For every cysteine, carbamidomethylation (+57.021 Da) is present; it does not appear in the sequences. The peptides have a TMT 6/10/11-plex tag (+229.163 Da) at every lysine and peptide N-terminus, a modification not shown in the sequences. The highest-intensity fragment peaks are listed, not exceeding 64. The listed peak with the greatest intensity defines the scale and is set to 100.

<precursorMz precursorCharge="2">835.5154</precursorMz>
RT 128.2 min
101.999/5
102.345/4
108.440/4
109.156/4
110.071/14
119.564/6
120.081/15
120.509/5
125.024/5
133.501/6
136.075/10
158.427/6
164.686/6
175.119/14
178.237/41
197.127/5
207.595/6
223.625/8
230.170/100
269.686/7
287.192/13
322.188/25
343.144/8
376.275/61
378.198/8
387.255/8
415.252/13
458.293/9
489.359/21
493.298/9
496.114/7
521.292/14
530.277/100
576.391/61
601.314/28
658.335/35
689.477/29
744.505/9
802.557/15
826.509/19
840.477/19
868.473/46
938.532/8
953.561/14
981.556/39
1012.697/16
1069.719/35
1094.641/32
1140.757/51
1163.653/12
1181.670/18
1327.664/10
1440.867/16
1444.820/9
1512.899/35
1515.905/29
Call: GQDAGPLLISLK (near certain, 99%)
Modified residues: only the fixed ones | Error: -1.0 ppm | Matched intensity: 68% | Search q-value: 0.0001 | Species: Felis catus | Neutral mass: 1669.016 Da
What each peak is:
- 230.170: whole tag
- 287.192: b1
- 376.275: y1
- 387.255: a2
- 415.252: b2
- 489.359: y2
- 530.277: b3
- 576.391: y3
- 601.314: b4
- 658.335: b5
- 689.477: y4
- 802.557: y5
- 826.509: p-H2O++
- 840.477: a7
- 868.473: b7
- 953.561: a8
- 981.556: b8
- 1012.697: y7
- 1069.719: y8
- 1094.641: b9
- 1140.757: y9
- 1163.653: b10-H2O
- 1181.670: b10

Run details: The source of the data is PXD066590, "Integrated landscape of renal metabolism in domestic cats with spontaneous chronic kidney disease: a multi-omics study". This one is from Felis catus. The sample: material: kidney medulla. The proteins underwent trypsin digestion. Note that the instrument was Orbitrap Fusion Lumos.